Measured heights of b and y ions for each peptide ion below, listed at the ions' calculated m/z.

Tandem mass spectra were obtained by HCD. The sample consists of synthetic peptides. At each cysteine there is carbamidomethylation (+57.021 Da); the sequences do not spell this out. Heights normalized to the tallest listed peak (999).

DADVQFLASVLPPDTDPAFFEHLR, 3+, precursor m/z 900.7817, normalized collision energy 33
175.12;119 y1
187.07;111 b2
288.20;8 y2
302.10;380 b3
401.17;98 b4
425.26;68 y3
508.77;49 y8²⁺
529.23;31 b5
554.30;14 y4
676.29;74 b6
701.37;54 y5
722.85;110 y12²⁺
771.37;999 y13²⁺
789.38;39 b7
827.91;13 y14²⁺
848.44;47 y6
860.41;37 b8
919.48;11 y7
956.48;10 y17²⁺
1016.53;666 y8
1131.56;53 y9
1232.61;84 y10
1347.63;58 y11
1444.69;162 y12
1541.74;276 y13
1654.82;16 y14

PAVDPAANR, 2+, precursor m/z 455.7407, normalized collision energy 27
169.10;496 b2
175.12;17 y1
264.65;45 y5²⁺
268.17;141 b3
289.16;7 y2
322.16;7 y6²⁺
360.20;13 y3
383.19;324 b4
407.21;2 y8²⁺
431.24;23 y4
480.25;6 b5
528.29;999 y5
551.28;2 b6
622.32;7 b7
643.32;323 y6
742.38;400 y7
813.42;253 y8

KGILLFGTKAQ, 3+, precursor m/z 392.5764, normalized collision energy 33
147.08;119 y1
186.12;51 b2
218.11;76 y2
224.13;20 y4²⁺
252.64;7 y5²⁺
299.21;349 b3
326.18;46 y6²⁺
346.21;213 y3
412.29;999 b4
447.26;141 y4
504.28;616 y5
515.33;5 b10²⁺
525.38;592 b5
651.35;134 y6
672.44;8 b6
764.43;4 y7

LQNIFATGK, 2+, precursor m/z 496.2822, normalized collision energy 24
147.11;10 y1
204.13;43 y2
242.15;477 b2
305.18;68 y3
318.69;2 y6²⁺
356.19;103 b3
375.71;3 y7²⁺
376.22;78 y4
439.74;108 y8²⁺
469.28;38 b4
523.29;223 y5
616.35;6 b5
636.37;119 y6
687.38;6 b6
750.41;999 y7
788.43;5 b7
878.47;93 y8

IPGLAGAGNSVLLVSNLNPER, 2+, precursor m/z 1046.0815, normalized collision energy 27
175.12;138 y1
211.14;69 b2
268.17;289 b3
381.25;187 b4
401.21;449 y3
452.29;249 b5
509.31;99 b6
515.26;218 y4
580.35;179 b7
628.34;61 y5
637.37;65 b8
742.38;99 y6
751.41;130 b9
829.42;658 y7
838.44;127 b10
928.48;367 y8
937.51;206 b11
989.54;999 y20²⁺
1041.57;333 y9
1050.59;139 b12
1154.65;336 y10
1163.68;68 b13
1253.72;133 y11
1262.75;141 b14
1340.75;170 y12
1454.80;87 y13
1511.82;382 y14
1582.85;110 y15
1639.88;322 y16
1710.91;230 y17

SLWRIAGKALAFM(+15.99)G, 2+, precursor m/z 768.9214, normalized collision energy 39
201.12;202 b2
223.07;999 y2
370.14;202 y3
492.29;457 b9²⁺
543.30;677 b4
656.39;263 b5
727.42;303 b6
912.54;374 b8
983.58;323 b9
1096.66;259 b10

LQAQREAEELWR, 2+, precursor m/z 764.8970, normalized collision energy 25
175.12;769 y1
242.15;457 b2
361.20;194 y2
474.28;753 y3
528.26;227 b9²⁺
597.35;127 b5
603.32;714 y4
726.39;217 b6
732.37;199 y5
803.40;260 y6
926.47;816 b8
932.45;203 y7
1055.51;999 b9
1168.60;602 b10
1354.68;575 b11

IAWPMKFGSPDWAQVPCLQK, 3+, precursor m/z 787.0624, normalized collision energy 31
147.11;48 y1
185.13;115 b2
275.17;54 y2
323.17;67 y5²⁺
372.71;11 y6²⁺
388.26;72 y3
468.26;18 b4
472.26;9 y8²⁺
548.29;48 y4
565.29;7 y9²⁺
615.80;12 b11²⁺
645.34;999 y5
671.33;23 y11²⁺
708.84;12 b12²⁺
727.40;18 b6
744.41;224 y6
808.39;8 b14²⁺
872.47;127 y7
874.46;43 b7
880.94;9 y15²⁺
943.50;119 y8
994.99;69 y17²⁺
1018.52;48 b9
1123.55;9 y19²⁺
1129.58;27 y9
1230.60;65 b11
1341.66;32 y11
1485.72;15 y13
1487.71;26 b13
1632.78;9 y14

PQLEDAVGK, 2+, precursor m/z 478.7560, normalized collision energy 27
147.11;249 y1
204.13;472 y2
226.12;943 b2
303.20;100 y3
339.20;175 b3
374.24;158 y4
430.23;83 y8²⁺
468.25;133 b4
489.27;122 y5
583.27;165 b5
618.31;300 y6
654.31;128 b6
731.39;999 y7
753.38;91 b7
859.45;312 y8

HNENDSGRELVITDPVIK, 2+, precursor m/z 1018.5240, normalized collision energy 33
147.11;88 y1
252.11;111 b2
260.20;335 y2
359.27;22 y3
381.15;18 b3
456.32;999 y4
571.34;21 y5
576.76;22 b10²⁺
610.22;122 b5
626.29;173 b11²⁺
672.39;66 y6
682.83;75 b12²⁺
733.36;64 b13²⁺
785.48;52 y7
790.87;569 b14²⁺
839.40;219 b15²⁺
888.93;258 b16²⁺
945.47;111 b17²⁺
1251.57;71 b11
1364.66;26 b12
1426.83;30 y13
1580.73;362 b14

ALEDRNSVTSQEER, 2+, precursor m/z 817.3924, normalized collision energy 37
175.12;639 y1
185.13;226 b2
304.16;645 y2
314.17;16 b3
433.20;64 y3
561.26;67 y4
585.30;144 b5
603.30;999 y10²⁺
648.29;222 y5
660.81;676 y11²⁺
699.34;30 b6
725.33;26 y12²⁺
749.34;452 y6
781.87;28 y13²⁺
786.37;145 b7
848.41;186 y7
885.44;212 b8
935.44;296 y8
986.49;155 b9
1049.49;394 y9
1073.52;100 b10
1201.58;99 b11
1330.62;215 b12
1459.67;116 b13